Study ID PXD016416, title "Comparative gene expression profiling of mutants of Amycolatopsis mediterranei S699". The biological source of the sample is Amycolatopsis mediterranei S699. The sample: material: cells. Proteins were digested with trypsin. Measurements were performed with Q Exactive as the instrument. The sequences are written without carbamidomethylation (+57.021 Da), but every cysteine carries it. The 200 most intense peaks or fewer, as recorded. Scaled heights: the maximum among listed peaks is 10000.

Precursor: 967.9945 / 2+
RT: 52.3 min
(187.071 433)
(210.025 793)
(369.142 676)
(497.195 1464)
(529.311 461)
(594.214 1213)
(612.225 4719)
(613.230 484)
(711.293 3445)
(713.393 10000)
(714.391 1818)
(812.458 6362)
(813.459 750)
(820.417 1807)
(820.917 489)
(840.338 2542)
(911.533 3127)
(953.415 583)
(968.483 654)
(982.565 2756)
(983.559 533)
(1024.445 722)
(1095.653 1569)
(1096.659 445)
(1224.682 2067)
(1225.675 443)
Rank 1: [Gln->pyro-Glu]-QAGEQDVELAVVPSPAVSR, very strong
Mods: cyclisation to pyroglutamate on the N-terminus
Molecular formula: C83H135N23O30
Precursor error: -0.0 ppm
Intensity explained: 92%
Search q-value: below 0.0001
Species: Amycolatopsis mediterranei
Neutral mass: 1933.974 Da
Residues the ladder does not order: Q1-E4, P13-S14, P15-R19
Fragment matches: int GE at 187.071; b4 at 369.142; b5 at 497.195; y5 at 529.311; b6-H2O at 594.214; b6 at 612.225; b6 iso1 at 613.230; b7 at 711.293; y7 at 713.393; y7 iso1 at 714.391; y8 at 812.458; y8 iso1 at 813.459; b8 at 840.338; y9 at 911.533; b9 at 953.415; y10 at 982.565; b10 at 1024.445; y11 at 1095.653; y11 iso1 at 1096.659; y12 at 1224.682; y12 iso1 at 1225.675